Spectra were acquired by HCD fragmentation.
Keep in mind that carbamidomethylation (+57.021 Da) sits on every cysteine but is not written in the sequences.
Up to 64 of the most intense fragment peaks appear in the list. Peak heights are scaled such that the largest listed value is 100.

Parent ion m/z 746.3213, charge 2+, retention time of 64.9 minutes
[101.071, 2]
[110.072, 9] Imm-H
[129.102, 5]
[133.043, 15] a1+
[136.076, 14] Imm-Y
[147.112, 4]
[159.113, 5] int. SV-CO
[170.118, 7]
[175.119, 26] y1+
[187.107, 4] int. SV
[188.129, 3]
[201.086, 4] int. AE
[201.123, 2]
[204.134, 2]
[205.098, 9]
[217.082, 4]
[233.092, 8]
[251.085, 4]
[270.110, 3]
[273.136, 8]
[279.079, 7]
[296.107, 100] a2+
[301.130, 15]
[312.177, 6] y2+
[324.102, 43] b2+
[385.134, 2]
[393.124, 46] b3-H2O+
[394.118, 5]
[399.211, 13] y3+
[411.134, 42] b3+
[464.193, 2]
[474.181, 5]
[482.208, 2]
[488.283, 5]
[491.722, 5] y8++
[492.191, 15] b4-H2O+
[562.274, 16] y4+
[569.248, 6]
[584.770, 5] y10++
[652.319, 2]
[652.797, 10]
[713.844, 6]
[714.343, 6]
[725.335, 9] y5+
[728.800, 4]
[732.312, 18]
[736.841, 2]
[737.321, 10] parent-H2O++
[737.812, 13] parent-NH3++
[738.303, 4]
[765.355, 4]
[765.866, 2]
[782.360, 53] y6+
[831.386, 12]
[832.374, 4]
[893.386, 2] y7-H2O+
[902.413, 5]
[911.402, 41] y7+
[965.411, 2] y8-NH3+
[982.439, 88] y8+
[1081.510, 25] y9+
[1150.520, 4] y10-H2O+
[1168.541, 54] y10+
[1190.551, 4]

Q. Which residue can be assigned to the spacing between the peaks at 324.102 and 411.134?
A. The residue matching the gap of 87.032 is serine (S), residue mass 87.032.

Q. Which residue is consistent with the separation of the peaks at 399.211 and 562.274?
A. Gap of 163.063 observed, consistent with residue mass 163.063 for tyrosine (Y).

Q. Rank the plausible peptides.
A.
* CYSVAEGYYSHR (99%)

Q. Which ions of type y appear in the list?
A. y1, y2, y3, y4, y5, y6, y7, y8, y9 and y10.

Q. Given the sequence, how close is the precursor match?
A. Against the calculated m/z of 746.3197, the error is +2.1 ppm.